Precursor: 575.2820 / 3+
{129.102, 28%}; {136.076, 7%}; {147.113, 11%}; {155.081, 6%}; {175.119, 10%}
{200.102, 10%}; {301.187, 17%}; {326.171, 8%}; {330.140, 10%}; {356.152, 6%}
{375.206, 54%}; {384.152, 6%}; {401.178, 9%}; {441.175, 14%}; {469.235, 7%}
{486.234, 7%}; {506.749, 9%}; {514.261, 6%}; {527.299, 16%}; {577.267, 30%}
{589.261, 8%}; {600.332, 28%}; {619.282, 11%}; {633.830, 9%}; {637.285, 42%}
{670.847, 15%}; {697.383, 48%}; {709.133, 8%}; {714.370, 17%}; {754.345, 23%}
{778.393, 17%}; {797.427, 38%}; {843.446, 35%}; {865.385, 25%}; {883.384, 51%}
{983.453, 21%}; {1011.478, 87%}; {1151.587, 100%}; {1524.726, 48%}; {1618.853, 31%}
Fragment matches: y1 +K = 147.113; y3 +PM = 375.206; y6 +SYE = 754.345; y7 +E = 883.384; y8 +K = 1011.478; y14 = 1524.726; b2 +AQ = 200.102; y1-H2O = 129.102; y4-H2O = 486.234; b5-NH3 = 441.175; int GSNA = 330.140; imm. Y = 136.076
First choice: AQGSNAAIKESYEPMK
Certainty: 0.90
Modifications: none
Formula: C73H118N20O26S
Precursor error: -0.3 ppm
Intensity explained: 37%
Bond coverage: 6 of 15
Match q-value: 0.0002
Protein's organism: Chlamydomonas reinhardtii
Measured neutral mass: 1722.824 Da

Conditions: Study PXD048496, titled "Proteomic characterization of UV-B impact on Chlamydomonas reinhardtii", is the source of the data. The sample was taken from Chlamydomonas reinhardtii. Sample conditions: material: cells, membrane-enriched pellet; treatment: UV-B; time: 16 h; medium: High Salt Medium. Digestion enzyme: trypsin. Which instrument? Q Exactive HF.